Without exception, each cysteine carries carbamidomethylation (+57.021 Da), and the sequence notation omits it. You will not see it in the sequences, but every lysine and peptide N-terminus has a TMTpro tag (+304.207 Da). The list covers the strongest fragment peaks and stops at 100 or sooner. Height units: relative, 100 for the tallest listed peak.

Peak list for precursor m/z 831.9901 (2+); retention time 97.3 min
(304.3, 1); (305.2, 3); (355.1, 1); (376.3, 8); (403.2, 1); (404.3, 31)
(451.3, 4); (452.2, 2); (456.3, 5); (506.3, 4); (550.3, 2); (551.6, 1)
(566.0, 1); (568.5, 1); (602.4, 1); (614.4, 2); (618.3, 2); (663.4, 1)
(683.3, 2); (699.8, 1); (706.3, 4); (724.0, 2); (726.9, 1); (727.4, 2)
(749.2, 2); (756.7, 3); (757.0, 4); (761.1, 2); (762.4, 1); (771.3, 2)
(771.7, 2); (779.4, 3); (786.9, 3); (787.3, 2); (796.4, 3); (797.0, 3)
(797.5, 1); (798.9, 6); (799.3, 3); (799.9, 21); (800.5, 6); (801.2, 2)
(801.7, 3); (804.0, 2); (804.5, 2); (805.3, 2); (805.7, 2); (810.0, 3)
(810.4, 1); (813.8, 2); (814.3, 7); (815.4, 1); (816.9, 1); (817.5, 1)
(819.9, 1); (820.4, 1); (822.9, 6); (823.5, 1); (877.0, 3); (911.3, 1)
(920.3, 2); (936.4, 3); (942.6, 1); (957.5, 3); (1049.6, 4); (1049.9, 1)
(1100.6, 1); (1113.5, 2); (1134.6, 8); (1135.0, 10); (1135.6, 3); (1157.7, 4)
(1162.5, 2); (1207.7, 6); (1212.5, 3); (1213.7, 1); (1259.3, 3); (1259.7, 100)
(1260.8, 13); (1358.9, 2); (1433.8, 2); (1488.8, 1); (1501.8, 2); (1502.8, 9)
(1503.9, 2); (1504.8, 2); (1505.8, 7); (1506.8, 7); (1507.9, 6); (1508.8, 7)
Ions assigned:
y4	506.3
y6	706.3
y8	936.4
y9	1049.6
y11	1259.7
b1	404.3
b3	614.4
b4	727.4
b6	957.5
b8	1157.7
a1	376.3
a5	800.5
y11 isotope	1260.8
Leading candidate: VPIITEAEFLAR (0.99)
Modifications: only the fixed ones
Elemental formula: C71[13C]7H128N16[15N]2O21
Matched intensity: 45%
Cleavages seen: 5 of 11
Neutral mass: 1661.966 Da

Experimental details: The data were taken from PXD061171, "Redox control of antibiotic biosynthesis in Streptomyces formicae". The sample derives from Streptomyces formicae. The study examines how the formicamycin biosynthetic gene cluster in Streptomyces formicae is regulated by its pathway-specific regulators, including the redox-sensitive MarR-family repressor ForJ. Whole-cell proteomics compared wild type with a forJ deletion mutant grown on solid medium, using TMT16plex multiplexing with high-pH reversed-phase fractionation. Sample conditions: material: whole-cell biomass; medium: SFM agar; time: 5 days growth. enzyme=trypsin. Acquired on Orbitrap Eclipse with CID. Fragment tolerance: 0.5 m/z.